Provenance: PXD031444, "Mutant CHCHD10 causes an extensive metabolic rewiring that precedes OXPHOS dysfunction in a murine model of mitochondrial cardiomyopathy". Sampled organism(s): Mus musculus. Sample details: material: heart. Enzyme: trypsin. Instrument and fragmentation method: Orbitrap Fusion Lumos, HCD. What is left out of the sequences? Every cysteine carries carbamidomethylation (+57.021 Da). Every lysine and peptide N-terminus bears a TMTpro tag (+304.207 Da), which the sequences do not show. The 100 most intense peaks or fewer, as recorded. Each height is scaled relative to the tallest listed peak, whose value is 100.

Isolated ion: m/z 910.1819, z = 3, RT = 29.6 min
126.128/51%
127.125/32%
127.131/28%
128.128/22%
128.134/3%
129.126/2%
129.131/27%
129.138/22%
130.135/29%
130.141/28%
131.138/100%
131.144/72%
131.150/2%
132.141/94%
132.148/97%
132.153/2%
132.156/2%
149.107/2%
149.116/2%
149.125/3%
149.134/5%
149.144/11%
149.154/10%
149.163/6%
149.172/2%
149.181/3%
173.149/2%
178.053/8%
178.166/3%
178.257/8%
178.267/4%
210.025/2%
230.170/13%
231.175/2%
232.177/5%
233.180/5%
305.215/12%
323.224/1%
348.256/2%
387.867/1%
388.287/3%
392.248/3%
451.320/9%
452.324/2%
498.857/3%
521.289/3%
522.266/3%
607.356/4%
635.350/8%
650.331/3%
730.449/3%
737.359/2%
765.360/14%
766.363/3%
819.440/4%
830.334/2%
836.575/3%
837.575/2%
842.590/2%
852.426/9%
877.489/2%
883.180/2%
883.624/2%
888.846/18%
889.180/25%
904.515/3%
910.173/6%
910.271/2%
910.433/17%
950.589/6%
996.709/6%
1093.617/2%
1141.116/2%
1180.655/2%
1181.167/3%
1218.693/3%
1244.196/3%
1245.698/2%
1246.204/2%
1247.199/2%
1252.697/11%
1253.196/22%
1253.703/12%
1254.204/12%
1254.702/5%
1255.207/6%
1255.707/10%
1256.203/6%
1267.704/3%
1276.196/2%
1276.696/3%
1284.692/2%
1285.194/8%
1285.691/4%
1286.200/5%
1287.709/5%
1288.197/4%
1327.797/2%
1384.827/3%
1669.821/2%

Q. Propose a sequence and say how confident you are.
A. SEEDM[Oxidation]KGSEDLKK
Confidence in the match: secure, 99%
Other possibilities: none found

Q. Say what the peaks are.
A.
- tag reporter, 126.13
- tag reporter, 127.13
- tag reporter, 127.13
- tag reporter, 128.13
- tag reporter, 128.13
- tag reporter, 129.13
- tag reporter, 129.13
- tag reporter, 129.14
- tag reporter, 130.14
- tag reporter, 130.14
- tag reporter, 131.14
- tag reporter, 131.14
- tag reporter, 131.15
- tag reporter, 132.14
- tag reporter, 132.15
- tag reporter, 132.15
- tag ion, 305.22
- b1, 392.25
- y1, 451.32
- y1 iso1, 452.32
- y3(2+), 498.86
- b2, 521.29
- b3, 650.33
- a4, 737.36
- b4, 765.36
- b4 iso1, 766.36
- y2, 883.62
- p-CH4SO(3+), 888.85
- p-CH4SO(3+) iso1, 889.18
- p(3+), 910.17
- y3, 996.71
- y6, 1327.80
- y7, 1384.83

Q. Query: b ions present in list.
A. b1, b2, b3 and b4.